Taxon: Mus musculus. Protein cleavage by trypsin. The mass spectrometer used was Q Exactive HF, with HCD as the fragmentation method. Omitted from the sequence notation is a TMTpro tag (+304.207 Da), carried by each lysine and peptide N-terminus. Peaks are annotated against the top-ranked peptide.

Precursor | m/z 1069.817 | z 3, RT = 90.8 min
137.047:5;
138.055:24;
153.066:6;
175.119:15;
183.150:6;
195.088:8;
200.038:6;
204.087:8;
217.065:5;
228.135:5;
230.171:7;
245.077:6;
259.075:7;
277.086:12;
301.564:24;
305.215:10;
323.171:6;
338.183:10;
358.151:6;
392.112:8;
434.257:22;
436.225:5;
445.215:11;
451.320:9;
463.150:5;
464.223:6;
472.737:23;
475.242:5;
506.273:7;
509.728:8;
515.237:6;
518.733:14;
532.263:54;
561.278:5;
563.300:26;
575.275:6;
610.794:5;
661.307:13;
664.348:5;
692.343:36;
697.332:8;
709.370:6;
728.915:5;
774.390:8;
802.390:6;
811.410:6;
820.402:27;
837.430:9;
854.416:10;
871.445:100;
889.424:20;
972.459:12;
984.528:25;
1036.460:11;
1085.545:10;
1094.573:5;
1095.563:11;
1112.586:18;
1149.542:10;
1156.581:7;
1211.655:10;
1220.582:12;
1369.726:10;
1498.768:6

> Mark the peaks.
mz,ion
175.119,y1
195.088,int. GH
228.135,int. VQ
245.077,int. ED
259.075,int. M[Oxidation]E-H2O
277.086,int. M[Oxidation]E
305.215,tag ion
338.183,y2
358.151,int. GHY
392.112,int. M[Oxidation]ED
434.257,b1
436.225,y7++
463.150,int. AM[Oxidation]ED
475.242,y3
515.237,y4-NH3
532.263,y4
563.300,b2
661.307,y5
664.348,a3
692.343,b3
697.332,int. PLEGHY
774.390,y6
802.390,b4-H2O
820.402,b4
854.416,y7-NH3
871.445,y7
889.424,b5-H3PO4
984.528,y8
1036.460,b6-H3PO4
1094.573,y9-H2O
1095.563,y9-NH3
1112.586,y9
1149.542,b7-H3PO4
1211.655,y10
1220.582,b8-H3PO4
1369.726,y12
1498.768,y13

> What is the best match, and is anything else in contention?
EEEQS[Phospho]M[Oxidation]LAM[Oxidation]EDEGTVQLPLEGHYR - firm

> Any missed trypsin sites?
Zero.

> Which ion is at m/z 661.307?
m/z 661.307 is labelled y5, which refers to the last 5 residues (EGHYR), charge 1+.